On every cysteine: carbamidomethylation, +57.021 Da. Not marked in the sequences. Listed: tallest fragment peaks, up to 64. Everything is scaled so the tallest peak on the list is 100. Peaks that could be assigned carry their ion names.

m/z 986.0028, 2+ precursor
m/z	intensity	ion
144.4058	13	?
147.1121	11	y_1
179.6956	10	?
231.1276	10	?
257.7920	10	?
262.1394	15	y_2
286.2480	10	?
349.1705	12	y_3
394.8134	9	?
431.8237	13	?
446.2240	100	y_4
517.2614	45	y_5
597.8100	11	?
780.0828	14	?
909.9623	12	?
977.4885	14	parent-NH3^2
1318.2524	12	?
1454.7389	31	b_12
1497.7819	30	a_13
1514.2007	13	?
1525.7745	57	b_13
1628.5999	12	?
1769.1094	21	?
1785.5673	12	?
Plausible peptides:
1) IENVNERWNSLVAPSDK [probable]
Elemental formula: C85H135N25O29; Error: +2.7 ppm; Explained intensity: 63%; Bonds covered: 5 of 16; Protein match: Cytoplasmic aconitate hydratase (ACO1, A0A671UBX0); Position in protein: 636-652; Residues whose order the peaks leave open: I1-V12

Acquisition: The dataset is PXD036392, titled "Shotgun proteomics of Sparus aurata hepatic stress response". The biological material was derived from Sparus aurata. Digestion was done with trypsin. Acquired on Q Exactive.